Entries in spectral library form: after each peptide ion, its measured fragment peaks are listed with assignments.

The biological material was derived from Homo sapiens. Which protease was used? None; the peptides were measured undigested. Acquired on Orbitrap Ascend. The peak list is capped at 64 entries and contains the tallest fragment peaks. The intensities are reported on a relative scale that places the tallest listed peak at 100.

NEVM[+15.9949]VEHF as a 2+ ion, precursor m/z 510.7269
110.0714	21	imm. H
120.0808	6	imm. F
135.0338	5	?
136.0758	16	?
155.0816	29	?
159.1130	7	?
165.0547	6	?
166.0863	7	y(1)
173.0923	85	?
173.1286	34	?
181.0610	5	?
182.0813	13	?
199.0715	8	?
201.0872	52	?
201.1233	14	?
205.1185	29	?
216.0978	13	a(2)
226.0824	13	b(2)-H2O
231.0981	5	?
237.1350	18	?
239.1134	11	?
244.0933	12	b(2)
270.1087	19	?
283.1292	6	?
288.1191	13	?
300.1921	10	?
303.1455	13	y(2)
336.2036	14	?
343.1618	7	b(3)
355.1977	8	?
375.1337	15	?
383.1932	7	?
402.1779	26	?
420.1882	37	?
432.1887	5	y(3)
437.2507	8	?
501.2459	14	?
519.2570	16	?
531.2578	12	y(4)
536.3182	5	?
542.3295	9	?
553.2303	5	?
600.3145	5	?
601.3157	15	?
614.2960	5	y(5)-CH4SO
618.3244	21	?
619.3276	45	?
637.4114	5	?
638.3668	20	?
655.4144	23	?
678.2927	25	y(5)
713.3590	12	y(6)-CH4SO
731.4068	5	?
732.4147	16	?
742.4476	8	?
748.4005	16	?
777.3611	35	y(6)
801.4319	32	?
818.4441	7	?
819.4432	100	?
838.4464	5	?
859.5256	10	?
916.3845	31	?
1073.6396	10	?
Estimated confidence: almost certain, 99%